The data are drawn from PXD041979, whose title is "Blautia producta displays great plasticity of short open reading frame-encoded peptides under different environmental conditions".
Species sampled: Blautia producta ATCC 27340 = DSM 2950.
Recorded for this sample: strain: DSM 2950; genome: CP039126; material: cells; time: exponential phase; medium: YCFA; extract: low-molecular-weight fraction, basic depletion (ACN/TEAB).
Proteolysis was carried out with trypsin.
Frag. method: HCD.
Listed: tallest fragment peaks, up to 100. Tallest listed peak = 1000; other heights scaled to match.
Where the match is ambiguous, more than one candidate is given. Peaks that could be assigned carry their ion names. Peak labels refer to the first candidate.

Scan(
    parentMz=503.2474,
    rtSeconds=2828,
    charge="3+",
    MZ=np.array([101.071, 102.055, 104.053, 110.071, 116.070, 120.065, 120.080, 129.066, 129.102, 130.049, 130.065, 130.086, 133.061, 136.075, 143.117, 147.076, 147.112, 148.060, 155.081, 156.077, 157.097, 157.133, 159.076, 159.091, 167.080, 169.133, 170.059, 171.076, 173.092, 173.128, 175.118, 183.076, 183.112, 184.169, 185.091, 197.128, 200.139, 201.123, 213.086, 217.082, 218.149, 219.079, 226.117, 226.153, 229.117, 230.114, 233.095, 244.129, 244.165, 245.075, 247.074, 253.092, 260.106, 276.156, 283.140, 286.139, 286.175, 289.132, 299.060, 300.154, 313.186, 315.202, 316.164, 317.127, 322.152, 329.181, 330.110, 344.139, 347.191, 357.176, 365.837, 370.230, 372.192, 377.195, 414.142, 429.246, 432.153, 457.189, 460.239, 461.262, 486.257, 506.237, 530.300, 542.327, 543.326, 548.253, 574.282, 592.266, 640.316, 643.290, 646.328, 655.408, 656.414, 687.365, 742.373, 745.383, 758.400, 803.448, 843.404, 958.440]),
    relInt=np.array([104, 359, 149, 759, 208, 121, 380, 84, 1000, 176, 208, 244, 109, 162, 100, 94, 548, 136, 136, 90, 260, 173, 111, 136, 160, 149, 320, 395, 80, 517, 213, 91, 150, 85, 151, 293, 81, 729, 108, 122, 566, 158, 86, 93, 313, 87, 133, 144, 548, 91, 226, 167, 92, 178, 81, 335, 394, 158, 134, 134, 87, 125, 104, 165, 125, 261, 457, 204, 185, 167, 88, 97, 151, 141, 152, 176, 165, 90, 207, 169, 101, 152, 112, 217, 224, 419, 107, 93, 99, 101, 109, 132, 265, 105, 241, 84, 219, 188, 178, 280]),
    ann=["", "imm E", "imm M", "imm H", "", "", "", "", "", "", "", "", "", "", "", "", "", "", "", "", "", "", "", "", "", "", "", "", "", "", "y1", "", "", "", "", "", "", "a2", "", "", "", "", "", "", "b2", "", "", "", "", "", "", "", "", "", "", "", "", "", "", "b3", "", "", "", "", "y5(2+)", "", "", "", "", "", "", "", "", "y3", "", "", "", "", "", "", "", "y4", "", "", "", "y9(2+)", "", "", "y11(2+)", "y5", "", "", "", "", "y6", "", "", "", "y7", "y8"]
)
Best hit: LDAIHDTVHEMAR
Confidence: 0.98
Modified residues: none; Molecular formula: C63H102N20O21S; Error: -3.0 ppm; Matched intensity: 22%; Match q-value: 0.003; Organism: Blautia producta; Cleavage: one end was not made by the enzyme